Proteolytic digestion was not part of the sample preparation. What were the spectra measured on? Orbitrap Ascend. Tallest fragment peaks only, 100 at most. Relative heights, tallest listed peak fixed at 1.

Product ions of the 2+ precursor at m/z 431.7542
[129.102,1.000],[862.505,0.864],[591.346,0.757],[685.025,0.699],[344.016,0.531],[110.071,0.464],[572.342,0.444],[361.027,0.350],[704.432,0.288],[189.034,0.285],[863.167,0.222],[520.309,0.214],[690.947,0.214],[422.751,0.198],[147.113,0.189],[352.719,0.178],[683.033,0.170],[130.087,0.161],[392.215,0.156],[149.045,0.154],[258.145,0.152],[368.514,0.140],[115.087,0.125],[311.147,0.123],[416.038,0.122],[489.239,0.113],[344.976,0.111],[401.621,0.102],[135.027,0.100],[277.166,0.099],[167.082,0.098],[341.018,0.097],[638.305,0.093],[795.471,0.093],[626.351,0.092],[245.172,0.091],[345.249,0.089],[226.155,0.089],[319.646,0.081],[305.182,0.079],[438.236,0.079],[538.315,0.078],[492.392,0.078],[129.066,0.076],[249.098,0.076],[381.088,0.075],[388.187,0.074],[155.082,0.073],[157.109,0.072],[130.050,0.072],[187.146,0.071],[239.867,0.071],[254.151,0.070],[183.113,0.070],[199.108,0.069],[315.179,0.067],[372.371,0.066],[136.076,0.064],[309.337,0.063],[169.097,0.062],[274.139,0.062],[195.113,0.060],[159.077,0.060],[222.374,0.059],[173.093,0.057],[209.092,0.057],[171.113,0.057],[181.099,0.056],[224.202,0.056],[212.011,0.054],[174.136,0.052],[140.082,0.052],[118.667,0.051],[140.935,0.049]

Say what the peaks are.
- y1 +K, 147.113
- y3 +GT, 305.182
- y4 +S, 392.215
- y5 +K, 520.309
- y6 +A, 591.346
- y7 +I, 704.432
- y7^2, 352.719
- b2 +GT, 159.077
- y1-18, 129.102
- y1-17, 130.087
- b3-18, 254.151
- parent-18^2, 422.751
- parent, 862.505

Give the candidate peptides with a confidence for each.
GTIAKSGTK
Assignment confidence: high, 99%

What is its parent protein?
Heat shock protein HSP 90-alpha A2 (HSP90AA2P, Q14568), residues 108 to 116 (other genes whose proteins hold it: 2).